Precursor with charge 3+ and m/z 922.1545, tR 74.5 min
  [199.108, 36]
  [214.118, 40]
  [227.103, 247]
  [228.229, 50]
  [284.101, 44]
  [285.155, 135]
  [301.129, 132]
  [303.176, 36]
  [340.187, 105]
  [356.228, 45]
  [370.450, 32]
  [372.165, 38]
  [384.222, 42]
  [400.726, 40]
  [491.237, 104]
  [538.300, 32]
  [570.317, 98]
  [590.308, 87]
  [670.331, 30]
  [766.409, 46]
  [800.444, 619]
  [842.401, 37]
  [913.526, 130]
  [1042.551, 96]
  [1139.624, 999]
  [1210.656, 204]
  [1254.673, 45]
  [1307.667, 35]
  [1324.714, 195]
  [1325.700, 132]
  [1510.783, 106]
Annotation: 303.176 = y3, 491.237 = y5, 590.308 = y6, 800.444 = y8, 400.726 = y8(2+), 913.526 = y9, 1139.624 = y11, 570.317 = y11(2+), 1210.656 = y12, 1324.714 = y13, 1510.783 = y14, 285.155 = b4, 384.222 = b5, 1254.673 = b14, 1307.667 = y13-NH3, 766.409 = b9-H2O, 356.228 = a5, 199.108 = internal PE-CO, 214.118 = internal VGG, 227.103 = internal PE, 301.129 = internal WN, 340.187 = internal PEL, 372.165 = internal WNA
Proposed peptide: AVGGVAETVTAANIWNAPELPIVGMGAR (highly likely, 90%)
Chemical formula: C122H198N34O37S
Theoretical neutral mass: 2763.4378 Da
Mass error: +1.4 ppm
Explained intensity: 89%
Cleavages seen: 11 of 27
Protein: pyridoxal kinase (CCNA_00256, A0A0H3C5I0)
Neutral mass: 2763.442 Da
Residues the ladder does not order: A1-G4, A6-I14, P18-E19, P21-I22, G24-M25, G26-R28

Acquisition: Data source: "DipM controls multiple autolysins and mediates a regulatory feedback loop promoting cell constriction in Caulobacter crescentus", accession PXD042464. The sample comes from Caulobacter vibrioides. The digest was prepared with trypsin. Fragmentation: HCD; instrument: Q Exactive Plus.